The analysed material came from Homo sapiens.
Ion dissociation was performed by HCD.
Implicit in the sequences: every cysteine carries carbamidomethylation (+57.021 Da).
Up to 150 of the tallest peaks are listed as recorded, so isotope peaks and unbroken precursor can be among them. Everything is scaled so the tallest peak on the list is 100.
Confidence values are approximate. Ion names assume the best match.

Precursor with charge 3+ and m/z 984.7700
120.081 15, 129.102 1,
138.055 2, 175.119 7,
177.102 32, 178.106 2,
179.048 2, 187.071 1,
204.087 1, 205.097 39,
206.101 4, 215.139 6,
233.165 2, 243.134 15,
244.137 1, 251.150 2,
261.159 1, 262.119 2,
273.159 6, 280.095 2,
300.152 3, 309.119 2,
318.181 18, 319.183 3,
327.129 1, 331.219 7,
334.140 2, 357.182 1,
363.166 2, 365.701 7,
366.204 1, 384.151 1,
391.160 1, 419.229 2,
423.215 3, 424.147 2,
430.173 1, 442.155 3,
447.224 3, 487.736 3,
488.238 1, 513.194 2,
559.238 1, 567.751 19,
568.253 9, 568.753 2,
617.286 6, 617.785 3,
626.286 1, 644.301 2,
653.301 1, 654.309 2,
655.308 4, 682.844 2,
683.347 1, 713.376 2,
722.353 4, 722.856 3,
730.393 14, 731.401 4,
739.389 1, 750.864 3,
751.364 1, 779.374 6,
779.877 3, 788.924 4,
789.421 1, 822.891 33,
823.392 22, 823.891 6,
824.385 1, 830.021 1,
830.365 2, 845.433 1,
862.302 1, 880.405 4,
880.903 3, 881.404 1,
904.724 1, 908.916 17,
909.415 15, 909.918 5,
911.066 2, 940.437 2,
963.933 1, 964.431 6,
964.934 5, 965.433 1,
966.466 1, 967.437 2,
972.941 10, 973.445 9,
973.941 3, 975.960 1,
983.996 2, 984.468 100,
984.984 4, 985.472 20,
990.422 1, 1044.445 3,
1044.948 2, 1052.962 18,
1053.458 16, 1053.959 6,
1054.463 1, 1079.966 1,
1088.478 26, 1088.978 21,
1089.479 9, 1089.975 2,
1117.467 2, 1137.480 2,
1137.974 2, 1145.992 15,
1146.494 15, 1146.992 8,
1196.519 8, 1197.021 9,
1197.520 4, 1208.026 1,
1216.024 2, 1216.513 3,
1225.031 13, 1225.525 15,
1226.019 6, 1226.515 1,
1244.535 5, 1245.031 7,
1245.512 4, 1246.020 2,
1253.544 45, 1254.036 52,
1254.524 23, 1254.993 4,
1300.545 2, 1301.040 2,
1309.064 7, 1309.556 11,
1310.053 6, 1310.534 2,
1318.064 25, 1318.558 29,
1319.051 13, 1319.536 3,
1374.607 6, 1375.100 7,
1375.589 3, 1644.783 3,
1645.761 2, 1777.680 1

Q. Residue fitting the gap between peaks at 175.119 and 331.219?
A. The two peaks differ by 156.100; this matches arginine (R), residue mass 156.101.

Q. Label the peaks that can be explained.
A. 120.081 F immonium, 175.119 y1, 177.102 a2, 178.106 a2 isotope, 187.071 int EG, 205.097 b2, 206.101 b2 isotope, 215.139 int LE-CO, 233.165 int FL-CO, 243.134 int LE, 244.137 int LE isotope, 261.159 int FL, 318.181 b3, 319.183 b3 isotope, 331.219 y2, 365.701 y6 2+, 366.204 y6 2+ isotope, 419.229 a4, 423.215 y7 2+, 447.224 b4, 487.736 y8 2+, 488.238 y8 2+ isotope, 559.238 y9-NH3 2+, 567.751 y9 2+, 568.253 y9 2+ isotope, 568.753 y9 2+ 2nd isotope, 617.286 y10 2+, 617.785 y10 2+ isotope, 644.301 b7-H2O, 722.353 y12 2+, 722.856 y12 2+ isotope, 730.393 y6, 731.401 y6 isotope, 750.864 y13 2+, 751.364 y13 2+ isotope, 779.374 y14 2+, 779.877 y14 2+ isotope, 822.891 y15 2+, 823.392 y15 2+ isotope, 823.891 y15 2+ 2nd isotope, 824.385 y15 2+ 3rd isotope, 830.365 b9-H2O, 880.405 y16 2+, 880.903 y16 2+ isotope, 881.404 y16 2+ 2nd isotope, 908.916 y17 2+, 909.415 y17 2+ isotope, 909.918 y17 2+ 2nd isotope, 963.933 y18-H2O 2+, 964.431 y18-NH3 2+, 964.934 y18-NH3 2+ isotope, 965.433 y18-NH3 2+ 2nd isotope, 972.941 y18 2+, 973.445 y18 2+ isotope, 973.941 y18 2+ 2nd isotope, 1044.445 y19-NH3 2+, 1044.948 y19-NH3 2+ isotope, 1052.962 y19 2+, 1053.458 y19 2+ isotope, 1053.959 y19 2+ 2nd isotope, 1054.463 y19 2+ 3rd isotope, 1079.966 y20-NH3 2+, 1088.478 y20 2+, 1088.978 y20 2+ isotope, 1089.479 y20 2+ 2nd isotope, 1089.975 y20 2+ 3rd isotope, 1117.467 y9-NH3, 1137.480 y21-NH3 2+, 1137.974 y21-NH3 2+ isotope, 1145.992 y21 2+, 1146.494 y21 2+ isotope, 1146.992 y21 2+ 2nd isotope, 1196.519 y22 2+, 1197.021 y22 2+ isotope, 1197.520 y22 2+ 2nd isotope, 1216.024 y23-H2O 2+, 1216.513 y23-NH3 2+, 1225.031 y23 2+, 1225.525 y23 2+ isotope, 1226.019 y23 2+ 2nd isotope, 1226.515 y23 2+ 3rd isotope, 1244.535 y24-H2O 2+, 1245.031 y24-H2O 2+ isotope, 1253.544 y24 2+, 1254.036 y24 2+ isotope, 1309.064 y25-H2O 2+, 1309.556 y25-H2O 2+ isotope, 1310.053 y25-H2O 2+ 2nd isotope, 1318.064 y25 2+, 1318.558 y25 2+ isotope, 1319.051 y25 2+ 2nd isotope, 1374.607 y26 2+, 1375.100 y26 2+ isotope, 1644.783 y15

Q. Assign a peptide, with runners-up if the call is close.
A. {"GFLEGGTDACQGDSGGPLVCEDQAAERR": 0.99}

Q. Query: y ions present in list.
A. y1, y2, y6, y7, y8, y9, y10, y12, y13, y14, y15, y16, y17, y18, y19, y20, y21, y22, y23, y24, y25 and y26.

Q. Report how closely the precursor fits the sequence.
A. The deviation from the calculated m/z of 984.7664 is +3.6 ppm.

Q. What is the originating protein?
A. Coagulation factor XII (F12, P00748), residues 550 to 577.

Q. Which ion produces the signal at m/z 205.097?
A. You are looking at b2 at m/z 205.097, which corresponds to the first 2 residues (GF), charge 1+.